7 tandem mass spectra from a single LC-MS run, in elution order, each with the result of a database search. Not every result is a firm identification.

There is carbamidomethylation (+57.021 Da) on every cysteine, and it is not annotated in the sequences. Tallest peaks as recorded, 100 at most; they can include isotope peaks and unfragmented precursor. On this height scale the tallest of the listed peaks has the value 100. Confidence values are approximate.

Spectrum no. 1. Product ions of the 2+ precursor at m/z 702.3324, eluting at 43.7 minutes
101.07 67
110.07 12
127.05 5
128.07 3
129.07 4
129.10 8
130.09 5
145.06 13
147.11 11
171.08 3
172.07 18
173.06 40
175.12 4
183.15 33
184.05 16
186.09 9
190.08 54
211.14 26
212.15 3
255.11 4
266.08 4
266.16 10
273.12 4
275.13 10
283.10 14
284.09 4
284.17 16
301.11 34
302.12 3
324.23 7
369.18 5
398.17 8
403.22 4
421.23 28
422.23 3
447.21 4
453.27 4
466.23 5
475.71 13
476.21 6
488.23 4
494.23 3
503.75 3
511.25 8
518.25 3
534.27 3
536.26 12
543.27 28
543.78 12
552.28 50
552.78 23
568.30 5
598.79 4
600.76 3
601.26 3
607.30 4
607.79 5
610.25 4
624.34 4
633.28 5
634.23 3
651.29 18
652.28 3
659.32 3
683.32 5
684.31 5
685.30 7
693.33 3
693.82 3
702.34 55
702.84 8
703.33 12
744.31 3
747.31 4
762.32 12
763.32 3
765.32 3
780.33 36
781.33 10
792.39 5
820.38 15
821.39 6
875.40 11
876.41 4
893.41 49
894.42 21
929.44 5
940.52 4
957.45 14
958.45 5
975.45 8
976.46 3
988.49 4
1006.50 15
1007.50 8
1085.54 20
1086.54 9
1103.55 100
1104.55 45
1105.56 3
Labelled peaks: 147.11 = y1 +K | 284.17 = y2 +H | 421.23 = y3 +H | 536.26 = y4 +D | 651.29 = y5 +D | 780.33 = y6 +E | 893.41 = y7 +L | 447.21 = y7^2+ | 1006.50 = y8 +L | 503.75 = y8^2+ | 1103.55 = y9 +P | 552.28 = y9^2+ | 173.06 = b2 +DG | 301.11 = b3 +Q | 398.17 = b4 +P | 511.25 = b5 +L | 624.34 = b6 +L | 129.10 = y1-H2O | 130.09 = y1-NH3 | 266.16 = y2-H2O | 403.22 = y3-H2O | 518.25 = y4-H2O | 633.28 = y5-H2O | 762.32 = y6-H2O | 875.40 = y7-H2O | 988.49 = y8-H2O | 1085.54 = y9-H2O | 543.27 = y9-H2O^2+ | 607.79 = y10-NH3^2+ | 283.10 = b3-H2O | 284.09 = b3-NH3 | 494.23 = b5-NH3 | 145.06 = a2 | 273.12 = a3 | 693.33 = prec-H2O^2+ | 693.82 = prec-NH3^2+ | 183.15 = int. PL-CO | 186.09 = int. GQ | 211.14 = int. PL | 275.13 = int. HH | 324.23 = int. PLL | 453.27 = int. PLLE | 568.30 = int. PLLED | 683.32 = int. PLLEDD | 101.07 = immonium Q | 110.07 = immonium H | 212.15 = int. PL isotope | 302.12 = b3 isotope | 422.23 = y3 isotope | 543.78 = y9-H2O^2+ isotope | 552.78 = y9^2+ isotope | 763.32 = y6-H2O isotope | 781.33 = y6 isotope | 876.41 = y7-H2O isotope | 894.42 = y7 isotope | 1007.50 = y8 isotope | 1086.54 = y9-H2O isotope | 1104.55 = y9 isotope | 1105.56 = y9 2nd isotope
ID: DGQPLLEDDHHK
Posterior probability: 99%
Formula: C59H90N18O22
Theoretical neutral mass: 1402.6477 Da
Protein: Hemicentin-1 (HMCN1, Q96RW7)
Precursor neutral mass: 1402.650 Da
Residues whose order the peaks leave open: D1-G2

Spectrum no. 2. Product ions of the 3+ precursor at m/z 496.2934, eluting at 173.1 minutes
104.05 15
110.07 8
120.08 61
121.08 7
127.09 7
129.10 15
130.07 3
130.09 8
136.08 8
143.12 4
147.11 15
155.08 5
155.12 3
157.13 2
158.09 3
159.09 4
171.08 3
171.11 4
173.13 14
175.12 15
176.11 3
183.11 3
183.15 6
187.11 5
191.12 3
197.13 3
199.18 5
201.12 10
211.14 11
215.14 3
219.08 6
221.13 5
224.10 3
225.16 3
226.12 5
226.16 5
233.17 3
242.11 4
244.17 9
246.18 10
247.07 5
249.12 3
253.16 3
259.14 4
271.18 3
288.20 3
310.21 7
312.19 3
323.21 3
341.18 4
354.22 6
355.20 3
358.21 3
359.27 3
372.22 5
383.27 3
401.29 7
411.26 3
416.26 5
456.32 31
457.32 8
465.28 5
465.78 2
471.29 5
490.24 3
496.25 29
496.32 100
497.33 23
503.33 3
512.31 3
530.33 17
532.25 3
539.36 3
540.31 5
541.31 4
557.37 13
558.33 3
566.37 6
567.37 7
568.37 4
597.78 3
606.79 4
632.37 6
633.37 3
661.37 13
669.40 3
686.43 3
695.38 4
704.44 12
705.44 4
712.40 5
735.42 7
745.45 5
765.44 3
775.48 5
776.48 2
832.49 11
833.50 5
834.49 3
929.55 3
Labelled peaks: 147.11 = y1 +K | 246.18 = y2 +V | 359.27 = y3 +L | 456.32 = y4 +P | 557.37 = y5 +T | 704.44 = y6 +F | 775.48 = y7 +A | 832.49 = y8 +G | 929.55 = y9 +P | 465.28 = y9^2+ | 372.22 = b3 +(carb)-ISK | 471.29 = b4 +V | 558.33 = b5 +S | 712.40 = b7 +PG | 130.09 = y1-NH3 | 539.36 = y5-H2O | 686.43 = y6-H2O | 226.12 = b2-H2O | 354.22 = b3-H2O | 355.20 = b3-NH3 | 540.31 = b5-H2O | 541.31 = b5-NH3 | 695.38 = b7-NH3 | 765.44 = b8-H2O | 129.10 = a1 | 530.33 = a5 | 127.09 = int. PG-CO | 155.08 = int. PG | 183.15 = int. PL-CO | 187.11 = int. VS | 211.14 = int. PL | 221.13 = int. FT-CO | 224.10 = int. SPG-H2O | 242.11 = int. SPG | 249.12 = int. FT | 310.21 = int. PLV | 312.19 = int. TPL | 341.18 = int. VSPG | 411.26 = int. TPLV | 120.08 = immonium F | 121.08 = immonium F isotope | 457.32 = y4 isotope | 465.78 = y9^2+ isotope | 705.44 = y6 isotope | 776.48 = y7 isotope | 833.50 = y8 isotope
ID: (carb)-ISKVSPGAFTPLVK
Posterior probability: 99%
Formula: C69H115N17O19
Theoretical neutral mass: 1485.8555 Da
Protein: Decorin (DCN, P07585)
Precursor neutral mass: 1485.858 Da
Residues whose order the peaks leave open: I1-K3

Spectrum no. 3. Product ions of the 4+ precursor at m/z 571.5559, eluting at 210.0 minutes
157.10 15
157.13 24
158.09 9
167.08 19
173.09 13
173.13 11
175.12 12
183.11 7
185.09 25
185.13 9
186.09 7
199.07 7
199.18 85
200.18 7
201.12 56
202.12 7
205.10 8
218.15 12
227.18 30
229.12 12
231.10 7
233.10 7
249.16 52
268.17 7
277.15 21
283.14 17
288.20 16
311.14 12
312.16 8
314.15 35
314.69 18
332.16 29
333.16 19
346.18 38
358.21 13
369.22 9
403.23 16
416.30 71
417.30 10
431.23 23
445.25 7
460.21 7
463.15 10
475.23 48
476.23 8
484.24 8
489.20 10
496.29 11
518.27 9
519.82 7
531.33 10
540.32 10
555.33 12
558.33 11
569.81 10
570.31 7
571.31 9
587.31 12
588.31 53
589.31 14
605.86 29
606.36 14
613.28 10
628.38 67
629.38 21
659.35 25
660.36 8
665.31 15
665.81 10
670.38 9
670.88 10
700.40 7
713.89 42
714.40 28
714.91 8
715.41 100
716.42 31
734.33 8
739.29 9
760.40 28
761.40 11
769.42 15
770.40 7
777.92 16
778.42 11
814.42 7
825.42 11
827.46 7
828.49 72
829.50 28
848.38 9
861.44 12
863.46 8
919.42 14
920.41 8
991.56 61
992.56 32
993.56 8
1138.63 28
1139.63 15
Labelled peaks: 416.30 = y3 +IRK | 531.33 = y4 +D | 628.38 = y5 +P | 314.69 = y5^2+ | 715.41 = y6 +S | 358.21 = y6^2+ | 828.49 = y7 +L | 991.56 = y8 +Y | 496.29 = y8^2+ | 1138.63 = y9 +F | 569.81 = y9^2+ | 770.40 = y13^2+ | 863.46 = y15^2+ +VS | 227.18 = b2 +LL | 558.33 = b5 +PSF | 540.32 = b5-H2O | 199.18 = a2 | 314.15 = int. PSF-H2O | 332.16 = int. PSF | 333.16 = int. NAF | 431.23 = int. PSFV | 445.25 = int. LPSF | 518.27 = int. PSFVS | 200.18 = a2 isotope | 417.30 = y3 isotope | 570.31 = y9^2+ isotope | 629.38 = y5 isotope | 716.42 = y6 isotope | 829.50 = y7 isotope | 992.56 = y8 isotope | 993.56 = y8 2nd isotope | 1139.63 = y9 isotope
ID: LLPSFVSSENAFYLSPDIRK
Posterior probability: 99%
Formula: C106H163N25O31
Theoretical neutral mass: 2282.1947 Da
Protein: Collagen alpha-3(VI) chain (COL6A3, P12111)
Precursor neutral mass: 2282.194 Da
Residues whose order the peaks leave open: P3-F5, V6-S7, S8-A11, I18-K20

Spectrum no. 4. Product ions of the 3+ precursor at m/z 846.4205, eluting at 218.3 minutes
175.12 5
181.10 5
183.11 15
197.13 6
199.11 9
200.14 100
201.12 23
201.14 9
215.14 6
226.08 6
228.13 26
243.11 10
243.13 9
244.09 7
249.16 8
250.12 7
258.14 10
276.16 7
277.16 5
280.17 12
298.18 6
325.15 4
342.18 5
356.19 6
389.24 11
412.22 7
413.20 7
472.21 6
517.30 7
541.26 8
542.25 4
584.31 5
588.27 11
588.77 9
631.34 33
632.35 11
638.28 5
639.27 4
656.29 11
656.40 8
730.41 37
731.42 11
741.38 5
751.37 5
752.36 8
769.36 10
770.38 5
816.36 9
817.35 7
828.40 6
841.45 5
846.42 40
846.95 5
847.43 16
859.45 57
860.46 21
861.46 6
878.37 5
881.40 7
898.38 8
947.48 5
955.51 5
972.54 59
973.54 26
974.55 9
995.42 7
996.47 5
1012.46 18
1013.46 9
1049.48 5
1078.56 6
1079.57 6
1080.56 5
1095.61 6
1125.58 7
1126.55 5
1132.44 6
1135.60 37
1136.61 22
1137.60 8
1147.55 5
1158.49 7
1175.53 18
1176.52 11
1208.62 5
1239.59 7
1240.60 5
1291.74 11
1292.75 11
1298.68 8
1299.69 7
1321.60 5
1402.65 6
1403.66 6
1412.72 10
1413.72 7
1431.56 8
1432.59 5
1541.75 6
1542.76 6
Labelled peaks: 276.16 = y2 +EK | 389.24 = y3 +L | 517.30 = y4 +Q | 631.34 = y5 +N | 730.41 = y6 +V | 859.45 = y7 +E | 972.54 = y8 +L | 1135.60 = y9 +Y | 1412.72 = y11 +NY | 1541.75 = y12 +E | 228.13 = b2 +NI | 1239.59 = b11 | 1402.65 = b12 +Y | 258.14 = y2-H2O | 841.45 = y7-H2O | 955.51 = y8-NH3 | 751.37 = b7-H2O | 200.14 = a2 | 846.42 = prec^3+ | 181.10 = int. PT-H2O | 183.11 = int. TV-H2O | 199.11 = int. PT | 201.12 = int. TV | 243.11 = int. NQ | 249.16 = int. YL-CO | 277.16 = int. YL | 280.17 = int. PTV-H2O | 298.18 = int. PTV | 342.18 = int. VNQ | 356.19 = int. NQL | 413.20 = int. PTVN(deam) | 472.21 = int. N(deam)ENL | 542.25 = int. PTVN(deam)E | 656.29 = int. PTVN(deam)EN | 201.14 = a2 isotope | 632.35 = y5 isotope | 731.42 = y6 isotope | 860.46 = y7 isotope | 861.46 = y7 2nd isotope | 973.54 = y8 isotope | 974.55 = y8 2nd isotope | 1136.61 = y9 isotope | 1137.60 = y9 2nd isotope | 1240.60 = b11 isotope | 1403.66 = b12 isotope | 1413.72 = y11 isotope | 1542.76 = y12 isotope
ID: NIPTVN(deam)ENLENYYLEVNQLEK
Posterior probability: 50%
Not ruled out: NIPTVNEN(deam)LENYYLEVNQLEK (prob. 45%)
Protein: Lumican (LUM, P51884)
Precursor neutral mass: 2536.240 Da

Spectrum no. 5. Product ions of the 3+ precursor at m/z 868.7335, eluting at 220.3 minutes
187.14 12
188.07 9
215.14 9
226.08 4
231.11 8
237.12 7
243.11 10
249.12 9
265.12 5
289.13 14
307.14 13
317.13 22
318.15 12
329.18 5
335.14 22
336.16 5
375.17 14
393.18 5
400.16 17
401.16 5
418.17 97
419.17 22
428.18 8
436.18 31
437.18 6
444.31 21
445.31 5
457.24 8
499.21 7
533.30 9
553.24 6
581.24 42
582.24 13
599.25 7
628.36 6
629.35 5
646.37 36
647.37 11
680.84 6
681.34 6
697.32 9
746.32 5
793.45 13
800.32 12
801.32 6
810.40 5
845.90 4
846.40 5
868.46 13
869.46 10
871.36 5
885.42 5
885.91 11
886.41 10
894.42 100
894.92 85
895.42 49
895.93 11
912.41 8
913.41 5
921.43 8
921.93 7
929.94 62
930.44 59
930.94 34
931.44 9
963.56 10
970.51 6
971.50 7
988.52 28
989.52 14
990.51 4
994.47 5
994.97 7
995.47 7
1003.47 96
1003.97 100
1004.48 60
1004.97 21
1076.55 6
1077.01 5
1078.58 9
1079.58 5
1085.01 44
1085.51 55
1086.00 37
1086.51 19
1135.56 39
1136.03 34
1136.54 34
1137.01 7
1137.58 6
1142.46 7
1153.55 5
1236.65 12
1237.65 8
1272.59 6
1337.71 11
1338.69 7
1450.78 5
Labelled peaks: 444.31 = y3 +IRR | 646.37 = y5 +SD | 988.52 = y8 +NLD | 680.84 = y11^2+ +AWD | 845.90 = y14^2+ +SNE | 894.42 = y15^2+ +P | 929.94 = y16^2+ +A | 1003.47 = y17^2+ +F | 1085.01 = y18^2+ +Y | 188.07 = b2 +(carb)-GS | 335.14 = b3 +F | 436.18 = b4 +T | 599.25 = b5 +Y | 746.32 = b6 +F | 970.51 = y8-H2O | 971.50 = y8-NH3 | 1272.59 = y10-NH3 | 885.42 = y15-H2O^2+ | 885.91 = y15-NH3^2+ | 921.43 = y16-NH3^2+ | 994.47 = y17-H2O^2+ | 994.97 = y17-NH3^2+ | 317.13 = b3-H2O | 418.17 = b4-H2O | 581.24 = b5-H2O | 307.14 = a3 | 231.11 = int. FT-H2O | 237.12 = int. TY-CO | 249.12 = int. FT | 265.12 = int. TY | 318.15 = int. SFT-H2O | 336.16 = int. SFT | 428.18 = int. PSNE | 499.21 = int. PSNEA | 419.17 = b4-H2O isotope | 437.18 = b4 isotope | 445.31 = y3 isotope | 582.24 = b5-H2O isotope | 647.37 = y5 isotope | 681.34 = y11^2+ isotope | 846.40 = y14^2+ isotope | 886.41 = y15-NH3^2+ isotope | 894.92 = y15^2+ isotope | 895.42 = y15^2+ 2nd isotope | 895.93 = y15^2+ 3rd isotope | 921.93 = y16-NH3^2+ isotope | 930.44 = y16^2+ isotope | 930.94 = y16^2+ 2nd isotope | 931.44 = y16^2+ 3rd isotope | 989.52 = y8 isotope | 995.47 = y17-NH3^2+ isotope | 1003.97 = y17^2+ isotope | 1004.48 = y17^2+ 2nd isotope | 1004.97 = y17^2+ 3rd isotope | 1085.51 = y18^2+ isotope | 1086.00 = y18^2+ 2nd isotope | 1086.51 = y18^2+ 3rd isotope
ID: (carb)-GSFTYFAPSNEAWDNLDSDIRR
Posterior probability: 99%
Formula: C114H162N32O39
Theoretical neutral mass: 2603.1677 Da
Protein: Periostin (POSTN, Q15063)
Precursor neutral mass: 2603.179 Da
Residues whose order the peaks leave open: G1-S2, S9-E11, A12-D14, N15-D17, S18-D19, I20-R22

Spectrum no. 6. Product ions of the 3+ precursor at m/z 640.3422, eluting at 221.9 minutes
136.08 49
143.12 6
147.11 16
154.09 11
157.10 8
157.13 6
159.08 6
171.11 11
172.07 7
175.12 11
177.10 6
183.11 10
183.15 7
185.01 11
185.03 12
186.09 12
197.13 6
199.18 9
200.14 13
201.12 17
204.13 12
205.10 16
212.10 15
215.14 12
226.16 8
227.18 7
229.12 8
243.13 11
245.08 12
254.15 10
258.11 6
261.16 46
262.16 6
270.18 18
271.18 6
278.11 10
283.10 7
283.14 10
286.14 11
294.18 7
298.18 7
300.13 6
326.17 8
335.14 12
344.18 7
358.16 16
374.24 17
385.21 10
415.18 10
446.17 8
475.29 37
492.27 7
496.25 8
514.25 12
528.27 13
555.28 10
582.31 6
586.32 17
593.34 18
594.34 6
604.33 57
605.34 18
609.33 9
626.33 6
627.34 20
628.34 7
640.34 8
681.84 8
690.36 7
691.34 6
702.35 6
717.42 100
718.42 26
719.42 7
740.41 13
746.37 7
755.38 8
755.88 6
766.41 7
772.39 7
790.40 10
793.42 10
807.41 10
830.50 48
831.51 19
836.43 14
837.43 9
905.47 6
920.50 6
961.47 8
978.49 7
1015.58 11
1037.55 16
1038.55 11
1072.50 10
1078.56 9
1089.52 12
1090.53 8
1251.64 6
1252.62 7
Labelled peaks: 147.11 = y1 +K | 204.13 = y2 +G | 261.16 = y3 +G | 374.24 = y4 +I | 475.29 = y5 +T | 604.33 = y6 +E | 717.42 = y7 +L | 830.50 = y8 +I | 1015.58 = y10 +GQ | 157.10 = b2 +VG | 270.18 = b3 +L | 385.21 = b4 +N(deam) | 514.25 = b5 +E | 627.34 = b6 +L | 790.40 = b7 +Y | 961.47 = b9 +NG | 1089.52 = b10 +Q | 586.32 = y6-H2O | 609.33 = b6-H2O | 772.39 = b7-H2O | 1072.50 = b10-NH3 | 640.34 = prec^3+ | 143.12 = int. GL-CO | 171.11 = int. GL | 172.07 = int. NG | 186.09 = int. GQ | 197.13 = int. TI-H2O | 199.18 = int. IL-CO | 201.12 = int. LN(deam)-CO | 215.14 = int. TI | 227.18 = int. IL | 229.12 = int. LN(deam) | 245.08 = int. N(deam)E | 278.11 = int. YN | 286.14 = int. GLN(deam) | 300.13 = int. NGQ | 326.17 = int. LET-H2O | 335.14 = int. YNG | 344.18 = int. LET | 358.16 = int. LN(deam)E | 415.18 = int. GLN(deam)E | 136.08 = immonium Y | 262.16 = y3 isotope | 605.34 = y6 isotope | 628.34 = b6 isotope | 718.42 = y7 isotope | 719.42 = y7 2nd isotope | 831.51 = y8 isotope | 1090.53 = b10 isotope
ID: VGLN(deam)ELYNGQILETIGGK
Posterior probability: 99%
Formula: C85H139N21O29
Theoretical neutral mass: 1918.0048 Da
Protein: Periostin (POSTN, Q15063)
Precursor neutral mass: 1918.005 Da
Residues whose order the peaks leave open: V1-G2

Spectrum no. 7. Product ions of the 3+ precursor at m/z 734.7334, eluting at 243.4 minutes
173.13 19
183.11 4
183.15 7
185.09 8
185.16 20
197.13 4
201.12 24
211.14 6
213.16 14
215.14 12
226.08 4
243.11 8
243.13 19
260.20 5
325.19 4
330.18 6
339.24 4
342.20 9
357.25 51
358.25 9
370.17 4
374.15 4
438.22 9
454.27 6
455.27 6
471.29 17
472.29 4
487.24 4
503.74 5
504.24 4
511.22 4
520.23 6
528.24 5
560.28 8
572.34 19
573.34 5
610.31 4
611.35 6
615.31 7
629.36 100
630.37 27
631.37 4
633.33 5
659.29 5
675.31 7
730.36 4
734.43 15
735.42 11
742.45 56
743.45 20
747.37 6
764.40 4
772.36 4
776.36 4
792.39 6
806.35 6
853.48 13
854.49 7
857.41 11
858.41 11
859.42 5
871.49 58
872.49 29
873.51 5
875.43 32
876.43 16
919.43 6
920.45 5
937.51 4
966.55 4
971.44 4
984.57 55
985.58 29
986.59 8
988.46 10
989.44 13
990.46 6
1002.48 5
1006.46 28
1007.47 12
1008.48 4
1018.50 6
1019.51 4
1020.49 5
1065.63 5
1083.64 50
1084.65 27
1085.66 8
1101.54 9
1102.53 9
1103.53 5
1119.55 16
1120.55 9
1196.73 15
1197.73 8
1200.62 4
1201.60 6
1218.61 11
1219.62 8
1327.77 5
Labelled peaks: 260.20 = y2 +LK | 357.25 = y3 +P | 471.29 = y4 +N | 572.34 = y5 +T | 629.36 = y6 +G | 742.45 = y7 +L | 871.49 = y8 +E | 984.57 = y9 +I | 1083.64 = y10 +V | 1196.73 = y11 +I | 1327.77 = y12 +M | 201.12 = b2 +VT | 520.23 = b5 +FN(deam)G | 633.33 = b6 +L | 747.37 = b7 +N | 875.43 = b8 +Q | 1006.46 = b9 +M | 1119.55 = b10 +I | 1218.61 = b11 +V | 339.24 = y3-H2O | 454.27 = y4-NH3 | 611.35 = y6-H2O | 853.48 = y8-H2O | 966.55 = y9-H2O | 1065.63 = y10-H2O | 183.11 = b2-H2O | 330.18 = b3-H2O | 615.31 = b6-H2O | 857.41 = b8-H2O | 988.46 = b9-H2O | 989.44 = b9-NH3 | 1101.54 = b10-H2O | 1102.53 = b10-NH3 | 1200.62 = b11-H2O | 1201.60 = b11-NH3 | 173.13 = a2 | 183.15 = int. PL-CO | 185.16 = int. IV-CO | 211.14 = int. PL | 213.16 = int. IV | 215.14 = int. IE-CO | 243.11 = int. NQ | 243.13 = int. IE | 325.19 = int. NPL | 342.20 = int. VIE | 370.17 = int. GTNP | 374.15 = int. NQM | 487.24 = int. LNQM | 358.25 = y3 isotope | 472.29 = y4 isotope | 573.34 = y5 isotope | 630.37 = y6 isotope | 631.37 = y6 2nd isotope | 743.45 = y7 isotope | 854.49 = y8-H2O isotope | 872.49 = y8 isotope | 876.43 = b8 isotope | 985.58 = y9 isotope | 986.59 = y9 2nd isotope | 1007.47 = b9 isotope | 1008.48 = b9 2nd isotope | 1084.65 = y10 isotope | 1085.66 = y10 2nd isotope | 1103.53 = b10-NH3 isotope | 1120.55 = b10 isotope | 1197.73 = y11 isotope | 1219.62 = b11 isotope
ID: VTFN(deam)GLNQMIVIELGTNPLK
Posterior probability: 99%
Formula: C99H164N24O30S
Theoretical neutral mass: 2201.1766 Da
Protein: Decorin (DCN, P07585)
Precursor neutral mass: 2201.178 Da
Residues whose order the peaks leave open: V1-T2, F3-G5, L19-K20

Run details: Derived from Homo sapiens. enzyme=trypsin. Fragmented using HCD.